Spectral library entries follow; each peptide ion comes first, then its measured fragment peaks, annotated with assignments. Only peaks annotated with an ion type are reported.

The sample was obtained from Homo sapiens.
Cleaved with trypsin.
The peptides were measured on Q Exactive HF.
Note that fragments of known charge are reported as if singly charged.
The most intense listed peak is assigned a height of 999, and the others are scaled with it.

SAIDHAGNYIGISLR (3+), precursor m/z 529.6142
158.0926 64 [y_1-17];
159.0766 46 [b_2];
175.1186 279 [y_1];
258.1455 34 [GIS internal];
271.1761 52 [y_2-17];
288.2025 68 [y_2];
358.2066 57 [y_3-17];
366.1750 36 [IDH internal];
375.2341 92 [y_3];
380.1675 30 [HAGN internal];
488.3199 44 [y_4];
524.2467 83 [b_5];
545.3403 999 [y_5];
595.2820 71 [b_6];
650.3237 34 [b_13^2];
658.4200 73 [y_6];
738.3554 34 [a_8];
766.3450 231 [b_8];
901.4153 48 [a_9];
929.4104 254 [b_9]
Confidence: confident

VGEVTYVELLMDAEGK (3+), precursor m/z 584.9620
147.1129 166 [y_1];
157.0976 92 [b_2];
204.1336 425 [y_2];
286.1375 266 [b_3];
315.1651 185 [y_3-18];
318.1105 97 [MDA internal];
333.1766 125 [y_3];
385.2080 106 [b_4];
386.2053 107 [y_4-18];
404.2122 274 [y_4];
519.2399 571 [y_5];
649.3177 215 [b_6];
650.2759 999 [y_6];
763.3629 503 [y_7]
Confidence: confident

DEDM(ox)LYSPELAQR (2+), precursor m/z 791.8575
175.1183 342 [y_1];
245.0773 88 [b_2];
263.0693 182 [DM(ox) internal];
360.1044 299 [b_3];
374.2129 81 [y_3];
487.2967 168 [y_4];
507.1386 181 [b_4];
713.3925 599 [y_6];
800.4245 999 [y_7];
963.4849 846 [y_8];
1076.5741 362 [y_9]
Confidence: confident